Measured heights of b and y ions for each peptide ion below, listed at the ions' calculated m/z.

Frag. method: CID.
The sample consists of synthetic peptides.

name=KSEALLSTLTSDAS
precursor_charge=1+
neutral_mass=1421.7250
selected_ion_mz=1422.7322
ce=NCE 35
mass=416.214;height=1 [b4]
mass=480.194;height=1 [y5]
mass=529.298;height=5 [b5]
mass=593.278;height=2 [y6]
mass=642.382;height=26 [b6]
mass=694.325;height=2 [y7]
mass=729.414;height=14 [b7]
mass=781.357;height=2 [y8]
mass=830.462;height=17 [b8]
mass=894.441;height=3 [y9]
mass=943.546;height=48 [b9]
mass=1007.526;height=2 [y10]
mass=1044.594;height=35 [b10]
mass=1078.563;height=3 [y11]
mass=1131.626;height=26 [b11]
mass=1207.605;height=1 [y12]
mass=1246.652;height=100 [b12]
mass=1294.637;height=3 [y13]
mass=1317.690;height=98 [b13]

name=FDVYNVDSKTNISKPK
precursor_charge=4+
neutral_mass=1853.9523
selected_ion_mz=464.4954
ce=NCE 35
mass=147.113;height=1 [y1]
mass=191.464;height=2 [y5+++]
mass=229.478;height=1 [y6+++]
mass=230.150;height=1 [y4++]
mass=244.166;height=4 [y2]
mass=263.103;height=17 [b2]
mass=263.161;height=17 [y7+++]
mass=286.692;height=1 [y5++]
mass=305.859;height=1 [y8+++]
mass=334.870;height=11 [y9+++]
mass=343.713;height=1 [y6++]
mass=362.171;height=7 [b3]
mass=372.261;height=2 [y3]
mass=373.212;height=5 [y10+++]
mass=394.237;height=4 [y7++]
mass=406.235;height=9 [y11+++]
mass=444.249;height=5 [y12+++]
mass=458.285;height=7 [y8++]
mass=459.293;height=5 [y4]
mass=498.603;height=24 [y13+++]
mass=501.801;height=19 [y9++]
mass=525.234;height=5 [b4]
mass=531.626;height=53 [y14+++]
mass=537.939;height=1 [b14+++]
mass=559.314;height=100 [y10++]
mass=569.969;height=16 [y15+++]
mass=570.290;height=16 [b15+++]
mass=572.377;height=3 [y5]
mass=585.277;height=1 [b10++]
mass=608.848;height=22 [y11++]
mass=639.277;height=26 [b5]
mass=642.299;height=3 [b11++]
mass=665.870;height=22 [y12++]
mass=686.420;height=1 [y6]
mass=698.841;height=1 [b12++]
mass=738.346;height=4 [b6]
mass=742.357;height=1 [b13++]
mass=747.402;height=8 [y13++]
mass=787.467;height=1 [y7]
mass=806.404;height=1 [b14++]
mass=853.373;height=1 [b7]
mass=854.449;height=1 [y15++]
mass=854.931;height=1 [b15++]
mass=915.562;height=1 [y8]
mass=940.405;height=1 [b8]
mass=1002.594;height=1 [y9]
mass=1068.500;height=1 [b9]
mass=1169.547;height=1 [b10]

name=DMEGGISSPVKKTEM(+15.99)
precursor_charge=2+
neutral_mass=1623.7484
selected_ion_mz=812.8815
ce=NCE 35
mass=247.075;height=2 [b2]
mass=295.096;height=2 [y2]
mass=376.117;height=4 [b3]
mass=396.144;height=6 [y3]
mass=424.731;height=3 [y7++]
mass=433.139;height=2 [b4]
mass=468.247;height=2 [y8++]
mass=490.160;height=12 [b5]
mass=511.763;height=3 [y9++]
mass=524.238;height=19 [y4]
mass=551.266;height=1 [b11++]
mass=568.305;height=7 [y10++]
mass=596.816;height=8 [y11++]
mass=603.244;height=13 [b6]
mass=615.313;height=1 [b12++]
mass=625.326;height=49 [y12++]
mass=652.333;height=21 [y5]
mass=665.837;height=10 [b13++]
mass=689.848;height=32 [y13++]
mass=690.276;height=32 [b7]
mass=730.359;height=30 [b14++]
mass=751.402;height=3 [y6]
mass=755.368;height=100 [y14++]
mass=777.308;height=8 [b8]
mass=848.455;height=55 [y7]
mass=874.361;height=1 [b9]
mass=935.487;height=33 [y8]
mass=973.430;height=5 [b10]
mass=1022.519;height=74 [y9]
mass=1101.525;height=3 [b11]
mass=1135.603;height=6 [y10]
mass=1192.624;height=4 [y11]
mass=1229.620;height=27 [b12]
mass=1249.646;height=9 [y12]
mass=1330.667;height=7 [b13]
mass=1378.688;height=2 [y13]
mass=1459.710;height=3 [b14]

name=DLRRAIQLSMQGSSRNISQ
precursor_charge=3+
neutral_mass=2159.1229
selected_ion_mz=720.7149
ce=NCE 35
mass=229.118;height=2 [b2]
mass=234.108;height=3 [y2]
mass=271.164;height=4 [b4++]
mass=309.172;height=1 [y5++]
mass=347.193;height=2 [y3]
mass=363.224;height=1 [b6++]
mass=385.219;height=3 [b3]
mass=396.204;height=1 [y7++]
mass=427.254;height=8 [b7++]
mass=461.235;height=12 [y4]
mass=483.796;height=3 [b8++]
mass=527.312;height=9 [b9++]
mass=541.320;height=5 [b4]
mass=554.264;height=3 [y10++]
mass=592.832;height=14 [b10++]
mass=597.780;height=5 [y11++]
mass=612.358;height=3 [b5]
mass=617.337;height=6 [y5]
mass=654.322;height=8 [y12++]
mass=656.861;height=29 [b11++]
mass=685.372;height=22 [b12++]
mass=704.369;height=15 [y6]
mass=725.442;height=1 [b6]
mass=728.888;height=4 [b13++]
mass=772.404;height=8 [b14++]
mass=774.894;height=4 [y14++]
mass=791.401;height=11 [y7]
mass=810.412;height=4 [y15++]
mass=848.422;height=28 [y8]
mass=850.455;height=12 [b15++]
mass=853.500;height=5 [b7]
mass=888.463;height=8 [y16++]
mass=907.476;height=28 [b16++]
mass=964.018;height=14 [b17++]
mass=966.513;height=8 [y17++]
mass=966.584;height=8 [b8]
mass=976.481;height=20 [y9]
mass=1007.534;height=100 [b18++]
mass=1053.616;height=2 [b9]
mass=1107.521;height=7 [y10]
mass=1184.657;height=1 [b10]
mass=1194.553;height=8 [y11]
mass=1307.637;height=3 [y12]
mass=1312.715;height=1 [b11]
mass=1369.737;height=1 [b12]
mass=1435.696;height=1 [y13]
mass=1548.780;height=1 [y14]
mass=1619.817;height=1 [y15]

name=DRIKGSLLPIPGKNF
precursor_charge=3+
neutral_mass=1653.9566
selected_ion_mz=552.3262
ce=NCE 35
mass=166.086;height=2 [y1]
mass=193.113;height=1 [b3++]
mass=233.126;height=1 [y4++]
mass=257.161;height=1 [b4++]
mass=272.135;height=4 [b2]
mass=280.129;height=4 [y2]
mass=281.653;height=9 [y5++]
mass=329.188;height=1 [b6++]
mass=338.195;height=1 [y6++]
mass=385.219;height=9 [b3]
mass=385.730;height=8 [b7++]
mass=408.224;height=2 [y3]
mass=442.272;height=55 [b8++]
mass=443.263;height=10 [y8++]
mass=465.246;height=3 [y4]
mass=490.798;height=17 [b9++]
mass=513.314;height=11 [b4]
mass=543.321;height=13 [y10++]
mass=547.340;height=1 [b10++]
mass=562.298;height=100 [y5]
mass=570.336;height=6 [b5]
mass=595.866;height=2 [b11++]
mass=624.377;height=3 [b12++]
mass=657.368;height=2 [b6]
mass=675.382;height=7 [y6]
mass=688.425;height=35 [b13++]
mass=692.422;height=1 [y13++]
mass=745.446;height=6 [b14++]
mass=770.452;height=9 [b7]
mass=770.472;height=9 [y14++]
mass=772.435;height=81 [y7]
mass=883.536;height=51 [b8]
mass=885.519;height=5 [y8]
mass=980.589;height=2 [b9]
mass=998.603;height=1 [y9]
mass=1093.673;height=6 [b10]
mass=1142.657;height=1 [y11]
mass=1247.747;height=1 [b12]

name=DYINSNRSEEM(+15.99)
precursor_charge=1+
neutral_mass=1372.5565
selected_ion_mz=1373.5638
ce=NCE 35
mass=392.182;height=1 [b3]
mass=506.225;height=1 [b4]
mass=511.170;height=1 [y4]
mass=593.257;height=1 [b5]
mass=667.272;height=1 [y5]
mass=707.299;height=1 [b6]
mass=781.315;height=1 [y6]
mass=863.401;height=11 [b7]
mass=868.346;height=2 [y7]
mass=950.433;height=4 [b8]
mass=982.389;height=1 [y8]
mass=1079.475;height=37 [b9]
mass=1095.474;height=3 [y9]
mass=1208.518;height=77 [b10]
mass=1258.537;height=100 [y10]